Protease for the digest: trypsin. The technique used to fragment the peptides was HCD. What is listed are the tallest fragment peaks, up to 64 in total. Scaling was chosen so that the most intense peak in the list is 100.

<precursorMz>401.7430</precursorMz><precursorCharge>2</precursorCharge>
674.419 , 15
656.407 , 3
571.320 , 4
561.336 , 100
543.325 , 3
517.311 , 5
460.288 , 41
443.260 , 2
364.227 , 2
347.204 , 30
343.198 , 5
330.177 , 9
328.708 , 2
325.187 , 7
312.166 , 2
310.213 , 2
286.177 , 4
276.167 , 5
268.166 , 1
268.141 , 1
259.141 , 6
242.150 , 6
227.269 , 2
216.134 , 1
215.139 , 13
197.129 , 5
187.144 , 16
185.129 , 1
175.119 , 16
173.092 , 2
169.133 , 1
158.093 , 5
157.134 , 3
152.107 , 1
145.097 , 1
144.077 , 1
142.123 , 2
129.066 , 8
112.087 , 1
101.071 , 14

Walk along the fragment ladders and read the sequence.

Precursor: m/z 401.7430; charge: 2+; neutral mass: 801.471 Da.

y fragments, read from the C-terminus, starting with one water and one proton (19.018):
y1 175.119: +156.101 = R
y2 276.167: +101.048 = T
y3 347.204: +71.037 = A
y4 460.288: +113.084 = L/I
y5 561.336: +101.048 = T
y6 674.419: +113.083 = L/I
From the final y ion to the full peptide (MH+): 128.06 = a mass that would fit Q, or A + G

The b ions, taken from the N-terminus, build up from a proton (1.007):
b 129.066: +128.059 = a mass that would fit Q, or A + G
b 242.150: +113.084 = L/I
b 343.198: +101.048 = T

Result: <gap 128.059>LTLATR, incomplete where a mass is shown. Each L may be isoleucine.

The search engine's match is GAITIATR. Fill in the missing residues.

- GA: calculated 128.059, observed 128.059
Peptide mass: 801.471 Da (calculated).

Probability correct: 99%
Ions assigned: [(101.07, "a2"), (112.09, "immonium R-NH3"), (129.07, "b2"), (145.10, "int AT-CO"), (157.13, "int AI-CO"), (158.09, "y1-NH3"), (173.09, "int AT"), (175.12, "y1"), (185.13, "int AI"), (187.14, "int IT-CO"), (197.13, "int IT-H2O"), (215.14, "int IT"), (242.15, "b3"), (259.14, "y2-NH3"), (268.17, "int AIT-H2O"), (276.17, "y2"), (286.18, "int AIT"), (325.19, "b4-H2O"), (328.71, "y6-H2O++"), (330.18, "y3-NH3"), (343.20, "b4"), (347.20, "y3"), (364.23, "y7-H2O++"), (443.26, "y4-NH3"), (460.29, "y4"), (543.33, "y5-H2O"), (561.34, "y5"), (656.41, "y6-H2O"), (674.42, "y6")]